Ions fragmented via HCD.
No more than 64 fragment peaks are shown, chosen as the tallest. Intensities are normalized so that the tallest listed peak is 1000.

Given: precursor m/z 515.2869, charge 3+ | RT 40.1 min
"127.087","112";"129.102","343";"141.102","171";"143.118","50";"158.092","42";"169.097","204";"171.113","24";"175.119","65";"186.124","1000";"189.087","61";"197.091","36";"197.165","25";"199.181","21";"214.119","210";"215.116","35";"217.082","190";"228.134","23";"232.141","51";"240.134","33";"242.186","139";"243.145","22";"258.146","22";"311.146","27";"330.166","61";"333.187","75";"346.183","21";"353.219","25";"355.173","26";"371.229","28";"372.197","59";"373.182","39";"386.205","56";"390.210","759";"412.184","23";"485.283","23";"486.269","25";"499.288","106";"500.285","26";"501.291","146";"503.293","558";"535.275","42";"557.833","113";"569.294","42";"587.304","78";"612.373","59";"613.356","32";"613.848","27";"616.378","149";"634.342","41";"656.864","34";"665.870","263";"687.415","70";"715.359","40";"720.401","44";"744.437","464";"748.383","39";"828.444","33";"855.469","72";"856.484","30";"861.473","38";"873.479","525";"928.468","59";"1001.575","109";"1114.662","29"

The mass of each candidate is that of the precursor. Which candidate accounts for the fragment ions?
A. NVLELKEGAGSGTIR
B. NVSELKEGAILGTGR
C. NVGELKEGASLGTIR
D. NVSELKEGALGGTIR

Answer: B (NVSELKEGAILGTGR). Totals of matched b and y ions: 3 for A, 17 for B, 3 for C and 13 for D.

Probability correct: 99%
Identified fragments:
186.12  a2
390.21  y4
503.29  y5
873.48  y9
744.44  y8
665.87  y13^2
214.12  b2
217.08  int. SE
616.38  y6
501.29  y10^2
242.19  int. LK
557.83  y11^2
1001.58  y10
333.19  y3
855.47  y9-H2O
687.42  y7
175.12  y1
330.17  int. SEL
189.09  int. SE-CO
928.47  b9
372.20  y4-H2O
386.21  int. KEGA
232.14  y2
143.12  int. LG-CO
158.09  y1-NH3
373.18  y4-NH3
197.09  b2-NH3
215.12  y2-NH3
656.86  b13^2
240.13  int. KE-H2O
1114.66  y11
371.23  int. ELK
486.27  y5-NH3
353.22  int. ELK-H2O
171.11  int. LG
412.18  b4-H2O
485.28  y5-H2O
258.15  int. KE
243.15  y5-H2O^2